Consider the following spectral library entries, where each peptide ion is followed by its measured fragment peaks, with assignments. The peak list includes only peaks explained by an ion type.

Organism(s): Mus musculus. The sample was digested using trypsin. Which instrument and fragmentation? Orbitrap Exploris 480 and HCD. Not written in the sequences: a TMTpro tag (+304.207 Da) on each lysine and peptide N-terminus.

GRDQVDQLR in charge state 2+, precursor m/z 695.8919
112.087 / 9 "Imm-R-NH3", 158.093 / 14 "y1-NH3", 175.119 / 72 "y1", 244.093 / 6 "int. DQ", 271.177 / 6 "y2-NH3"
288.203 / 7 "y2", 398.251 / 9 "y3-H2O", 399.235 / 8 "y3-NH3", 416.262 / 100 "y3", 488.263 / 27 "b6^2+"
514.263 / 4 "y4-NH3", 518.338 / 7 "b2", 531.289 / 5 "y4", 552.293 / 12 "b7^2+", 608.836 / 4 "b8^2+"
616.339 / 9 "b3-NH3", 633.366 / 19 "b3", 686.886 / 17 "precursor-H2O^2+", 687.379 / 87 "precursor-NH3^2+", 740.407 / 7 "y6-H2O"
741.389 / 6 "y6-NH3", 744.398 / 8 "b4-NH3", 758.417 / 34 "y6", 843.466 / 5 "b5-NH3", 856.417 / 6 "y7-NH3"
873.444 / 11 "y7", 958.493 / 16 "b6-NH3", 975.520 / 69 "b6", 1086.554 / 5 "b7-NH3", 1103.580 / 8 "b7"
ID confidence: very strong

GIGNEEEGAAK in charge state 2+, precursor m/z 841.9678
244.093 / 10 "int. NE", 305.214 / 75 "intact tag", 362.236 / 42 "b1", 447.326 / 27 "a2", 451.321 / 100 "y1"
475.321 / 26 "b2", 522.359 / 45 "y2", 532.344 / 12 "b3", 593.395 / 14 "y3", 618.392 / 4 "a4"
646.387 / 26 "b4", 650.418 / 48 "y4", 747.434 / 11 "a5", 775.430 / 23 "b5", 779.463 / 17 "y5"
832.962 / 7 "precursor-H2O^2+", 876.477 / 7 "a6", 904.473 / 32 "b6", 908.504 / 15 "y6", 1020.519 / 19 "y7-NH3"
1033.517 / 32 "b7", 1037.544 / 10 "y7", 1090.538 / 18 "b8", 1133.581 / 13 "y8-H2O", 1161.575 / 38 "b9"
1208.612 / 18 "y9", 1232.607 / 14 "b10"
ID confidence: very strong

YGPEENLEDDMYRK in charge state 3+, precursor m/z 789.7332
102.056 / 13 "Imm-E", 136.076 / 36 "Imm-Y", 305.215 / 87 "intact tag", 440.284 / 37 "a1", 451.268 / 44 "y4^2+"
451.321 / 100 "y1", 468.279 / 70 "b1", 508.782 / 34 "y5^2+", 525.301 / 49 "b2", 590.397 / 17 "y2-NH3"
751.397 / 28 "b4", 880.439 / 21 "b5", 901.527 / 33 "y4", 921.950 / 15 "y12^2+", 950.462 / 43 "y13^2+"
994.482 / 24 "b6", 1016.556 / 30 "y5", 1131.583 / 15 "y6", 1260.624 / 20 "y7", 1373.709 / 18 "y8"
1466.665 / 15 "b10", 1487.751 / 16 "y9", 1899.912 / 20 "y13"
ID confidence: very strong

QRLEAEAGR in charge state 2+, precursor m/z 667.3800
112.087 / 13 "Imm-R-NH3", 157.109 / 4 "y1-H2O", 158.093 / 16 "y1-NH3", 175.119 / 49 "y1", 215.114 / 6 "y2-NH3"
232.140 / 5 "y2", 286.151 / 7 "y3-NH3", 303.178 / 49 "y3", 416.255 / 4 "b4^2+", 433.273 / 6 "b1"
503.258 / 24 "y5", 516.295 / 7 "b6^2+", 572.350 / 4 "b2-NH3", 580.325 / 3 "b8^2+", 589.375 / 5 "b2"
658.376 / 10 "precursor-H2O^2+", 658.868 / 100 "precursor-NH3^2+", 685.433 / 5 "b3-NH3", 745.385 / 12 "y7", 803.509 / 6 "a4"
814.477 / 8 "b4-NH3", 831.503 / 10 "b4", 885.514 / 6 "b5-NH3", 1003.588 / 19 "a6", 1014.557 / 6 "b6-NH3"
1031.583 / 19 "b6", 1159.645 / 4 "b8"
ID confidence: very strong

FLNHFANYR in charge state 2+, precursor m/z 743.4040
110.072 / 100 "Imm-H", 120.081 / 28 "Imm-F", 136.076 / 16 "Imm-Y", 158.093 / 18 "y1-NH3", 175.119 / 69 "y1"
305.214 / 25 "intact tag", 321.156 / 14 "y2-NH3", 338.182 / 17 "y2", 365.193 / 15 "int. LNH", 399.177 / 16 "int. NHF"
408.739 / 48 "b4^2+", 424.288 / 25 "a1", 435.200 / 20 "y3-NH3", 452.226 / 14 "y3", 452.283 / 42 "b1"
470.215 / 19 "int. NHFA", 482.273 / 14 "b5^2+", 517.792 / 12 "b6^2+", 523.263 / 31 "y4", 565.367 / 25 "b2"
670.332 / 38 "y5", 679.412 / 85 "b3", 788.477 / 13 "a4", 790.363 / 20 "y6-NH3", 807.391 / 39 "y6"
816.471 / 24 "b4", 904.408 / 20 "y7-NH3", 921.435 / 26 "y7", 1034.520 / 36 "y8"
ID confidence: very strong

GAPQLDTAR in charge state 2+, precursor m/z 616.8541
101.072 / 5 "Imm-Q", 112.088 / 10 "Imm-R-NH3", 158.093 / 17 "y1-NH3", 175.119 / 68 "y1", 229.130 / 7 "y2-NH3"
246.157 / 9 "y2", 305.215 / 16 "intact tag", 329.194 / 5 "y3-H2O", 330.177 / 5 "y3-NH3", 339.203 / 13 "int. PQL"
347.204 / 100 "y3", 362.235 / 10 "b1", 405.278 / 9 "a2", 433.274 / 35 "b2", 445.206 / 7 "y4-NH3"
454.231 / 26 "int. PQLD", 462.232 / 10 "y4", 575.317 / 5 "y5", 658.387 / 20 "b4", 685.365 / 12 "y6-H2O"
783.402 / 9 "y7-NH3", 800.429 / 19 "y7", 871.468 / 6 "y8", 886.501 / 10 "b6"
ID confidence: very strong